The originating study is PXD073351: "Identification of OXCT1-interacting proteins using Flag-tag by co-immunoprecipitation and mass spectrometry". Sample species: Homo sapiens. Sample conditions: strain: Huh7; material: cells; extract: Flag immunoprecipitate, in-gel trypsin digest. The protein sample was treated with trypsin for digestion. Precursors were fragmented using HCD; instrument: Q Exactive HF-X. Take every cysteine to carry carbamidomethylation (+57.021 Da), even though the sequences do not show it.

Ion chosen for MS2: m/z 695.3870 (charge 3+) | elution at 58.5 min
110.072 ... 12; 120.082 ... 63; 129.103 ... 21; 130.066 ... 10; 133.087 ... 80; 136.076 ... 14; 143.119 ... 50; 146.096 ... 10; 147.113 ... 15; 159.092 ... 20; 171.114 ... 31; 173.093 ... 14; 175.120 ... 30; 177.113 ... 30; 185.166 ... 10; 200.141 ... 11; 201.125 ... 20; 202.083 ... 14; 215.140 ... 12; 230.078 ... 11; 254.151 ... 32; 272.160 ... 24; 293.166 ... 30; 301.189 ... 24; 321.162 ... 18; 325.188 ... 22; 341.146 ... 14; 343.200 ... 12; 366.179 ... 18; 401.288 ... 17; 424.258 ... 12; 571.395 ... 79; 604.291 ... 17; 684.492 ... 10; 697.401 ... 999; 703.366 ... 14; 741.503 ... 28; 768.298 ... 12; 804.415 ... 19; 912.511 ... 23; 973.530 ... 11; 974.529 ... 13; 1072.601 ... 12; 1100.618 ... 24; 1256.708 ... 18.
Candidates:
1. GLTAVSNNAGVDN(-nh3)FGLGLLLR [very low, 30%]
Precursor neutral mass: 2083.139 Da
Identified fragments: 175.120 [y1+]; 401.288 [y3+]; 571.395 [y5+]; 741.503 [y7+]; 1100.618 [y10+]; 1256.708 [y12+]; 171.114 [b2+]; 272.160 [b3+]; 343.200 [b4+]; 254.151 [b3-H2O+]; 325.188 [b4-H2O+]; 424.258 [b5-H2O+]; 143.119 [a2+]; 120.082 [imm F]